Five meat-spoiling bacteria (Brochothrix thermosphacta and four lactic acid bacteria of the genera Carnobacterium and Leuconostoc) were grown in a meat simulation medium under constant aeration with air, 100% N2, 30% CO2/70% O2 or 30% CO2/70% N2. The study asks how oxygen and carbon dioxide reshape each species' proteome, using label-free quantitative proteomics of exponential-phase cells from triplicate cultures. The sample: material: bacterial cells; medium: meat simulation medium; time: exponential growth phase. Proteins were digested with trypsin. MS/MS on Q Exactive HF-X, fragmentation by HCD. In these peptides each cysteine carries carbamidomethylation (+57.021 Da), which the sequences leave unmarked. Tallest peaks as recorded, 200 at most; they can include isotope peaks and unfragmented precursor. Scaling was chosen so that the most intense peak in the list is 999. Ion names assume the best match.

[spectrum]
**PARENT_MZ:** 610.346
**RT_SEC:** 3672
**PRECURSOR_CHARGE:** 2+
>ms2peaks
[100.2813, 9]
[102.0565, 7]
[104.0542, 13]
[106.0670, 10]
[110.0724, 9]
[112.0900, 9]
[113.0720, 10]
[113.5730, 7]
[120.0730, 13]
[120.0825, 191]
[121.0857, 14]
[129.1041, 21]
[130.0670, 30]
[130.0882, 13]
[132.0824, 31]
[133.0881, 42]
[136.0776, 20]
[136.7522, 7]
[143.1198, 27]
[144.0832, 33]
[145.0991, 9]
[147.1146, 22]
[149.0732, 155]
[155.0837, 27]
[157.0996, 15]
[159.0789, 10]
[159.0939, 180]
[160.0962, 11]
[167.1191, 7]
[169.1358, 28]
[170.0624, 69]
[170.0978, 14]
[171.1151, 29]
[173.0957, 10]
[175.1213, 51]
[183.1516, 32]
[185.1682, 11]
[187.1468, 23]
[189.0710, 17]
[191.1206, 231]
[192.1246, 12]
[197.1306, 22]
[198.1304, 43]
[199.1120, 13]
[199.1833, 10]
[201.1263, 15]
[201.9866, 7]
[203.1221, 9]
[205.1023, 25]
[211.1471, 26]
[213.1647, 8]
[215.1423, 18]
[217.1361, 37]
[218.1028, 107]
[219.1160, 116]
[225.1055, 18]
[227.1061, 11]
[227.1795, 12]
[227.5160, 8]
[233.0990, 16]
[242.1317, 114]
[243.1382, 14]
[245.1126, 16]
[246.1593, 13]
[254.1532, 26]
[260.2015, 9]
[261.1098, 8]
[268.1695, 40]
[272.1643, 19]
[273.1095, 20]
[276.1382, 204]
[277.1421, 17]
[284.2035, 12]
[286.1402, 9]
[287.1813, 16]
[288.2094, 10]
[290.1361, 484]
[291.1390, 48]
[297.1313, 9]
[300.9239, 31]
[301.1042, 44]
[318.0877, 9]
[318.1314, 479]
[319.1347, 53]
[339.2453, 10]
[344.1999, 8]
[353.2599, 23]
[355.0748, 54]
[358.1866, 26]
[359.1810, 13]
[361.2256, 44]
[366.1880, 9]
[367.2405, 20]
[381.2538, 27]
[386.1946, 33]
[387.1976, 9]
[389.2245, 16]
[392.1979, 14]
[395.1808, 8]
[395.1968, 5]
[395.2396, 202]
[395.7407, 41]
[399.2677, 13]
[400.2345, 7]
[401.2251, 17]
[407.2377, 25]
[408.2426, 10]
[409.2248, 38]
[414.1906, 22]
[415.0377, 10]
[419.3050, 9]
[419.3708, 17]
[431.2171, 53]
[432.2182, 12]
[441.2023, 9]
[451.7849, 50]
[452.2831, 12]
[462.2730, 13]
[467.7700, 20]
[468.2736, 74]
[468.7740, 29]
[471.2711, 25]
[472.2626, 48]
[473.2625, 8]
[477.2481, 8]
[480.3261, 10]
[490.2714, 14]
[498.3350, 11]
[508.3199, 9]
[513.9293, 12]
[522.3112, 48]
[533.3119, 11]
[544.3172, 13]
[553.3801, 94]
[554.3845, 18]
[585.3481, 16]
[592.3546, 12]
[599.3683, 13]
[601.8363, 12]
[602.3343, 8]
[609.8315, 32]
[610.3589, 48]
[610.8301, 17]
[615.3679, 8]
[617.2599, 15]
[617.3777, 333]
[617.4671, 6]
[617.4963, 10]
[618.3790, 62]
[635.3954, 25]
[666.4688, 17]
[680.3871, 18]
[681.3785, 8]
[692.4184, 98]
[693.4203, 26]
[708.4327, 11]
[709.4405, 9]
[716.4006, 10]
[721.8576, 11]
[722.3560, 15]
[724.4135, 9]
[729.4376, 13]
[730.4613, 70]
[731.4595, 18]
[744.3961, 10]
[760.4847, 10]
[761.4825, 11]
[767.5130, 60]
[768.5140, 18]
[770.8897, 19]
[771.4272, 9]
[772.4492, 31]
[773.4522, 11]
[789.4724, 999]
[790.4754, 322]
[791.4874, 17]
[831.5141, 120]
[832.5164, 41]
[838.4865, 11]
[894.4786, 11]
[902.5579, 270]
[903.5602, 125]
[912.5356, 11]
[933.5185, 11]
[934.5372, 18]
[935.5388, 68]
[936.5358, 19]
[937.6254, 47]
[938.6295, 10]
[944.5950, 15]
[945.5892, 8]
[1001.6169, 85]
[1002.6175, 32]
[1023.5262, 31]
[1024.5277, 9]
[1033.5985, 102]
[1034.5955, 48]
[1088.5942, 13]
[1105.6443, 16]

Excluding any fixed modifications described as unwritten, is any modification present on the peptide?
No modification to report.

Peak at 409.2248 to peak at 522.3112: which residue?
A gap of 113.0864 fits leucine or isoleucine (L/I), residue mass 113.0841.

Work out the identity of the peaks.
175.1213 is y1+; 246.1593 is y2+; 409.2248 is y3+; 522.3112 is y4+; 635.3954 is y5+; 692.4184 is y6+; 789.4724 is y7+; 395.2396 is y7++; 902.5579 is y8+; 451.7849 is y8++; 1033.5985 is y9+; 318.1314 is b2+; 431.2171 is b3+; 392.1979 is y3-NH3+; 772.4492 is y7-NH3+; 290.1361 is a2+; 601.8363 is precursor-NH3++; 143.1198 is internal-GL-CO; 155.0837 is internal-PG; 171.1151 is internal-GL; 183.1516 is internal-LP-CO; 199.1833 is internal-LI-CO; 211.1471 is internal-LP; 227.1795 is internal-LI; 268.1695 is internal-LPG; 381.2538 is internal-LPGL; 544.3172 is internal-PGLIY; 104.0542 is imm(M); 112.0900 is imm(R-NH3); 136.0776 is imm(Y); 159.0939 is imm(W); 160.0962 is imm(W) isotope; 291.1390 is a2+ isotope; 319.1347 is b2+ isotope; 395.7407 is y7++ isotope; 432.2182 is b3+ isotope; 452.2831 is y8++ isotope; 602.3343 is precursor-NH3++ isotope; 693.4203 is y6+ isotope; 773.4522 is y7-NH3+ isotope; 790.4754 is y7+ isotope; 903.5602 is y8+ isotope; 1034.5955 is y9+ isotope

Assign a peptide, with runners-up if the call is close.
* WMLPGLIYAR, 0.99

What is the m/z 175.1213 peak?
What appears at m/z 175.1213 is y1+, namely the last residue (R), charge 1+.

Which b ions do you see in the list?
b2 and b3.

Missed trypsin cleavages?
No missed sites.

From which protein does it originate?
serine-type D-Ala-D-Ala carboxypeptidase (MX635_09050, A0AAW8RA48, Carnobacterium divergens), residues 243 to 252; the same sequence is also encoded elsewhere (other genes: 1).